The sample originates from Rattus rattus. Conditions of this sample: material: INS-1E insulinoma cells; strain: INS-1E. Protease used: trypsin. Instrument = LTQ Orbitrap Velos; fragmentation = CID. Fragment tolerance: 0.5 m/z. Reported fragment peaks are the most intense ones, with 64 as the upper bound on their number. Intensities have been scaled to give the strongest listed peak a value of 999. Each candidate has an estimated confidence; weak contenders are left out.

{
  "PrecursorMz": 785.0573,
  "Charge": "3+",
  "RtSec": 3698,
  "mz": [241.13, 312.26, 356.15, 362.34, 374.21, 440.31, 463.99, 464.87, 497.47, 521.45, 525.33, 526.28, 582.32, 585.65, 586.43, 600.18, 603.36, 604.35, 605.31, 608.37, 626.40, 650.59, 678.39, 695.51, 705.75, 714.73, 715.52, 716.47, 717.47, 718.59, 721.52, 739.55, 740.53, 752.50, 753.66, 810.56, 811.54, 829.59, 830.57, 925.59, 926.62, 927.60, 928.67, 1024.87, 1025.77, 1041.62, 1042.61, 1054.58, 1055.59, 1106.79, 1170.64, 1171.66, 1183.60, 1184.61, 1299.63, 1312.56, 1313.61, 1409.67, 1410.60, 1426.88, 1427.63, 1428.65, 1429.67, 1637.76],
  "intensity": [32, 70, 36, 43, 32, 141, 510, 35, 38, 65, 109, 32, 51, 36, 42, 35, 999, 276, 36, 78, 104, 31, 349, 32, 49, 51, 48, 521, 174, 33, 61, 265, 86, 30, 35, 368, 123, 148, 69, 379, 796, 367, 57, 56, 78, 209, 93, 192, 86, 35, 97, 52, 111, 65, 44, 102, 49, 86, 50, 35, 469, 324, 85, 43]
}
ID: (+304.21)-GYTLADEEEDPLIYQHR
Assignment confidence: almost certain, 99%
Lower-ranked matches: none found
Modified residues: an iTRAQ 8-plex tag on the N-terminus; Chemical formula: C97[13C]7H157N26[15N]O35; Precursor error: -1.7 ppm; Explained intensity: 81%; Source protein: Serine/threonine-protein kinase mTOR (Mtor, P42346); Position in protein: 1219-1235; Precursor neutral mass: 2352.150 Da; Residues the ladder does not order: H16-R17
Assigned peaks: 312.26 is y2 | 362.34 is b1 | 440.31 is y3 | 463.99 is y7++ | 497.47 is a2 | 521.45 is y8++ | 525.33 is b2 | 526.28 is b2 13C | 603.36 is y4 | 604.35 is y4 13C | 608.37 is b3-H2O | 626.40 is b3 | 650.59 is y10++ | 716.47 is y5 | 717.47 is y5 13C | 721.52 is b4-H2O | 739.55 is b4 | 740.53 is b4 13C | 810.56 is b5 | 829.59 is y6 | 830.57 is y6 13C | 925.59 is b6 | 926.62 is y7 | 927.60 is y7 13C | 1041.62 is y8 | 1042.61 is y8 13C | 1054.58 is b7 | 1055.59 is b7 13C | 1170.64 is y9 | 1171.66 is y9 13C | 1183.60 is b8 | 1184.61 is b8 13C | 1299.63 is y10 | 1312.56 is b9 | 1313.61 is b9 13C | 1409.67 is b10-H2O | 1410.60 is b10-H2O 13C | 1427.63 is b10 | 1637.76 is b12